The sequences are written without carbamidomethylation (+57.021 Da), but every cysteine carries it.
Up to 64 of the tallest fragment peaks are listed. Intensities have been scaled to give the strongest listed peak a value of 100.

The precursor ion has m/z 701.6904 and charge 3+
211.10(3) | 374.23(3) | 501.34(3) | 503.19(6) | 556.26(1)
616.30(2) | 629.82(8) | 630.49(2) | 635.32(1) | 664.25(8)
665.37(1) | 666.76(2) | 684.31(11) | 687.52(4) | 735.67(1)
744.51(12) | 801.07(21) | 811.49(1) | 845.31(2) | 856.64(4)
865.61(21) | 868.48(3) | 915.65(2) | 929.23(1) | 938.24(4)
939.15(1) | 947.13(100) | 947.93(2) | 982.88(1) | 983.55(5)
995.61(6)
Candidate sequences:
* [+26.0157]-LAYEINDFKDGFYNIVR (0.85)
* something else (0.15)
Mods: an acetaldehyde adduct on the N-terminus
Monoisotopic mass: 2102.0473 Da
Backbone bonds with an ion: 11 of 16
Protein: Small ribosomal subunit protein bS6 (rpsF, A6QE47)
Species: Staphylococcus aureus
Precursor neutral mass: 2102.049 Da
Residues the ladder does not order: L1-A2, F8-K9, G11-F12, N14-I15, V16-R17
Labelled peaks:
211.10(3) [b(2)+] | 374.23(3) [b(3)+] | 501.34(3) [y(4)+] | 503.19(6) [b(4)+] | 556.26(1) [none]
616.30(2) [b(5)+] | 629.82(8) [y(10)++] | 630.49(2) [none] | 635.32(1) [none] | 664.25(8) [y(5)+]
665.37(1) [y(5)+ isotope] | 666.76(2) [none] | 684.31(11) [none] | 687.52(4) [y(11)++] | 735.67(1) [none]
744.51(12) [y(12)++] | 801.07(21) [y(13)++] | 811.49(1) [none] | 845.31(2) [none] | 856.64(4) [y(14)-H2O++]
865.61(21) [y(14)++] | 868.48(3) [y(7)+] | 915.65(2) [b(15)++] | 929.23(1) [none] | 938.24(4) [none]
939.15(1) [none] | 947.13(100) [y(15)++] | 947.93(2) [none] | 982.88(1) [none] | 983.55(5) [y(8)+]
995.61(6) [none]

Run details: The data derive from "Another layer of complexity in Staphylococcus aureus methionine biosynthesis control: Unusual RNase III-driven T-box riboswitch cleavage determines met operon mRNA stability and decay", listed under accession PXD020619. organism=Staphylococcus aureus subsp. aureus str. Newman. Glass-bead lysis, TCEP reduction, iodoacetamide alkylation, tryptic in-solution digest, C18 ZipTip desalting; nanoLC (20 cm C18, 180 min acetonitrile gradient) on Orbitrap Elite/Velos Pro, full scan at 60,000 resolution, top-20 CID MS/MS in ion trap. Proteolysis: trypsin. Fragmentation was done with CID. MS2 resolution: low (0.5 m/z tolerance).